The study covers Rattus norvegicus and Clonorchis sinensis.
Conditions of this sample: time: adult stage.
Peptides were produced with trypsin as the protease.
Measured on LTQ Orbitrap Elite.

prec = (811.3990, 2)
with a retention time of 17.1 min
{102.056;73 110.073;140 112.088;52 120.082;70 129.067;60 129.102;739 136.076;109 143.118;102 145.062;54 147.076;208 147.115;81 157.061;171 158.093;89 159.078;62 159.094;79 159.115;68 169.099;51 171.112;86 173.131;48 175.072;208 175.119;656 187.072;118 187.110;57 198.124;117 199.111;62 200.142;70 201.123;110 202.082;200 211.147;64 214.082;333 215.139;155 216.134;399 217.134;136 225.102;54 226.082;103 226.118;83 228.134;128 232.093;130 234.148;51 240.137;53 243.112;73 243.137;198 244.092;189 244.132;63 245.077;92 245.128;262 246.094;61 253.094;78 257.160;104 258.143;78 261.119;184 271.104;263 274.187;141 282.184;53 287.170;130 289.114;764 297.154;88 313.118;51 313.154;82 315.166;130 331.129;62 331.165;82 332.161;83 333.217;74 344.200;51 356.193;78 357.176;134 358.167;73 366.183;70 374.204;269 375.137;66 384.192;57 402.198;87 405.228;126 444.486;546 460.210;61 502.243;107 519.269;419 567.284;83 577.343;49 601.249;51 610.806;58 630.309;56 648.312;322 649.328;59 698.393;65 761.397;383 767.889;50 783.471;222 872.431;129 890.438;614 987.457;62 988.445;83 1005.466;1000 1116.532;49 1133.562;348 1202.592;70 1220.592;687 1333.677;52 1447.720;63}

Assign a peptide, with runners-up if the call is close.
SSGGLSKDEIENMVR, 99%

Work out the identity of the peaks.
y1 at 175.119 | y2 at 274.187 | y3 at 405.228 | y4 at 519.269 | y5 at 648.312 | y6 at 761.397 | y7 at 890.438 | y8 at 1005.466 | y9 at 1133.562 | y9^2 at 567.284 | y10 at 1220.592 | y10^2 at 610.806 | y11 at 1333.677 | y13 at 1447.720 | b2 at 175.072 | b3 at 232.093 | b4 at 289.114 | b5 at 402.198 | y1-NH3 at 158.093 | y2-NH3 at 257.160 | y4-NH3 at 502.243 | y7-H2O at 872.431 | y8-H2O at 987.457 | y8-NH3 at 988.445 | y9-NH3 at 1116.532 | y10-H2O at 1202.592 | b2-H2O at 157.061 | b3-H2O at 214.082 | b4-H2O at 271.104 | b5-H2O at 384.192 | b8-NH3^2 at 358.167 | a2 at 147.076 | a4 at 261.119 | a5 at 374.204 | int GL-CO at 143.118 | int SG at 145.062 | int GL at 171.112 | int SK-H2O at 198.124 | int LS at 201.123 | int SGG at 202.082 | int SK at 216.134 | int EN-H2O at 226.082 | int GGL at 228.134 | int EN at 244.092 | int DE at 245.077 | int GLS at 258.143 | int SGGL at 315.166 | int IEN at 357.176 | imm(E) at 102.056 | imm(R-NH3) at 112.088

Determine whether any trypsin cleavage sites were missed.
1 altogether: after K7.